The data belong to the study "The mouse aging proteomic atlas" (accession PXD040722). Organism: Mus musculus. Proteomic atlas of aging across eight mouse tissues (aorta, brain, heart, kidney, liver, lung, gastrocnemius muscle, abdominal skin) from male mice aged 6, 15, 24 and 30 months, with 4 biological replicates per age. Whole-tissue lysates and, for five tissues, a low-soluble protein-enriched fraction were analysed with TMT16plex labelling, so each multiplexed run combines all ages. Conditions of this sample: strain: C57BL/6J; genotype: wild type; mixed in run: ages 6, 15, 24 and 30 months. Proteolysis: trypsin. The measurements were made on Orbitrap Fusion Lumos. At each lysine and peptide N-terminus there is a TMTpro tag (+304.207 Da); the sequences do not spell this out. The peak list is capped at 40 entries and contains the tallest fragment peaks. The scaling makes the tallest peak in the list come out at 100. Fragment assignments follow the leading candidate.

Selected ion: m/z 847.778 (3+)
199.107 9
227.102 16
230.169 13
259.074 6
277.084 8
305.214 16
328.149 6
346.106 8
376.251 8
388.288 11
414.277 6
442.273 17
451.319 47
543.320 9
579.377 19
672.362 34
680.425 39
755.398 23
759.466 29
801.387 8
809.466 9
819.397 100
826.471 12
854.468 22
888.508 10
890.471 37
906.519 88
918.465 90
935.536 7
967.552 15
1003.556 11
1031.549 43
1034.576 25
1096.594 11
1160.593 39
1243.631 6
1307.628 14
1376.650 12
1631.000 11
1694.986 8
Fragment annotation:
451.319  y1 +K
579.377  y2 +Q
680.425  y3 +T
809.466  y4 +E
906.519  y5 +P
1034.576  y7 +GA
442.273  b1 +H
543.320  b2 +T
672.362  b3 +E
819.397  b4 +M(+15.99)
918.465  b5 +V
1031.549  b6 +L
1160.593  b7 +E
1307.628  b8 +M(+15.99)
888.508  y5-H2O
755.398  b4-CH4SO
801.387  b4-H2O
854.468  b5-CH4SO
967.552  b6-CH4SO
1096.594  b7-CH4SO
1243.631  b8-CH4SO
1376.650  b9-H2O
414.277  a1
890.471  a5
1003.556  a6
199.107  int(PE-CO)
227.102  int(PE)
259.074  int(EM(+15.99)-H2O)
277.084  int(EM(+15.99))
328.149  int(PET)
305.214  whole tag
Peptide: HTEM(+15.99)VLEM(+15.99)SIGAPETQK, probability 99%
Modifications: oxidation on M4 and oxidation on M8 | Molecular formula: C96[13C]14H183N23[15N]4O36S2 | Calculated mass: 2540.3112 Da | Protein match: Surfactant protein C (Sftpc, P21841) | Residues whose order the peaks leave open: S9-I10, G11-A12